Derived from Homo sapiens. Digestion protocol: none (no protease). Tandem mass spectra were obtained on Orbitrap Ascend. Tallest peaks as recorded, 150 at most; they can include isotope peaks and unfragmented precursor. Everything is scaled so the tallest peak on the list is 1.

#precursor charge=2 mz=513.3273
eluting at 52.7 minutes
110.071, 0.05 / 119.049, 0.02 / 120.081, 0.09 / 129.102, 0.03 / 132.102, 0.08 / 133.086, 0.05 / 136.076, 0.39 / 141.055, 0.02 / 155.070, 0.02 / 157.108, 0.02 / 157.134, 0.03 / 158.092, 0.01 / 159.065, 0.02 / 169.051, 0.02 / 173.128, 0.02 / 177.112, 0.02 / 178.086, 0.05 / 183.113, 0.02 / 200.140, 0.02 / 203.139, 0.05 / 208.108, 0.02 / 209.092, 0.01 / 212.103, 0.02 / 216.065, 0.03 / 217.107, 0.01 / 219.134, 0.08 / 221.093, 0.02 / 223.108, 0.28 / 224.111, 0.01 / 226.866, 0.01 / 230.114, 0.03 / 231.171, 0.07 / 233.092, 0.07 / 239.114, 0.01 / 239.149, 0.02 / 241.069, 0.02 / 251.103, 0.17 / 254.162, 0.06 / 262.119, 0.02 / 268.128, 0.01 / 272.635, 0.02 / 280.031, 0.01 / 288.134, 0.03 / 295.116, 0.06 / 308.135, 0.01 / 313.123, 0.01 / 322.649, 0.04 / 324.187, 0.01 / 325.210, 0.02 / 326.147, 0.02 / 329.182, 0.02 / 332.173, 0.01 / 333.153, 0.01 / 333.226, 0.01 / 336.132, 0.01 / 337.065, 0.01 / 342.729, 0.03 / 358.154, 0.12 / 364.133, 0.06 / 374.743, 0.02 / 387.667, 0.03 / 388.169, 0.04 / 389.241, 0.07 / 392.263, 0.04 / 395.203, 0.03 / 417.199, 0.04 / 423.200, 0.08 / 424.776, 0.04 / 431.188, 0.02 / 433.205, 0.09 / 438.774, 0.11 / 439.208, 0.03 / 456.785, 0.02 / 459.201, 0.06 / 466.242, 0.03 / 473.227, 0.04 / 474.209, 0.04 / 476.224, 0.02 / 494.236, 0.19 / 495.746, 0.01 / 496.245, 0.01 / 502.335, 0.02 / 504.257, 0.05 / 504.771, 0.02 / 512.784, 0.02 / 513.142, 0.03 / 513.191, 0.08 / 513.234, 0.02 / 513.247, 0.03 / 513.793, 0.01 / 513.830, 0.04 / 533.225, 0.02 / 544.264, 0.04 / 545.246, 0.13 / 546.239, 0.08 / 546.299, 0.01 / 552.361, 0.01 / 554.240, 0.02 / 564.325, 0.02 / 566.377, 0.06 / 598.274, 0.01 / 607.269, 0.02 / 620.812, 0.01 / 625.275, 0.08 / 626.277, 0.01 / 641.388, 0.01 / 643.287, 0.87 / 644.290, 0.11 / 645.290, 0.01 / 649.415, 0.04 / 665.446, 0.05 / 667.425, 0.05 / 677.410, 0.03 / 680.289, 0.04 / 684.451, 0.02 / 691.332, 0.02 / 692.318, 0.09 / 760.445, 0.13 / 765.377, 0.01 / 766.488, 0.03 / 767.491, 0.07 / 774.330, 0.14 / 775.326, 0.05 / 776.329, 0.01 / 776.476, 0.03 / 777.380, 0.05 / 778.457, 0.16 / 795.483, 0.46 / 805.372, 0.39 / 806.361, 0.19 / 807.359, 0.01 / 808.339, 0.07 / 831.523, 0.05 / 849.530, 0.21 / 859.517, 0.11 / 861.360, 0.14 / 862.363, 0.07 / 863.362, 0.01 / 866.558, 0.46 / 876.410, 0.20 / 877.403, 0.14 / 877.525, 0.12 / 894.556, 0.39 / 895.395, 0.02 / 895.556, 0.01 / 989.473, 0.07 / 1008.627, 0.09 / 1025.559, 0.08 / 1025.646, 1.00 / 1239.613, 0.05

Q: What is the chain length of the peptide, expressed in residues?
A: Its length is 9 residues.

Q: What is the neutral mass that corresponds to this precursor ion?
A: 1024.640 Da, found by subtracting 1.00728 from the m/z and multiplying the difference by 2.

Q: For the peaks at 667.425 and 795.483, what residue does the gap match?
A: With a residue mass of 128.059, glutamine (Q) matches the gap of 128.058.

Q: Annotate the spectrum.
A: 132.10 = y1, 231.17 = y2, 254.16 = b2, 325.21 = b6-18(2+), 389.24 = b7-18(2+), 438.77 = b8-18(2+), 566.38 = b5, 649.42 = b6-18, 667.43 = b6, 767.49 = a7, 778.46 = b7-17, 795.48 = b7, 866.56 = a8, 877.53 = b8-17, 894.56 = b8, 895.56 = b8 13C, 1025.65 = precursor

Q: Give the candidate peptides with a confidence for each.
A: RPKALTQVL
Confidence: 99%
Looks chimeric with: YSMPSTHAM, 2+, precursor 512.72. Ions: 221.09 = y2, 251.10 = b2, 358.15 = y3, 459.20 = y4, 546.24 = y5, 643.29 = y6, 774.33 = y7, 861.36 = y8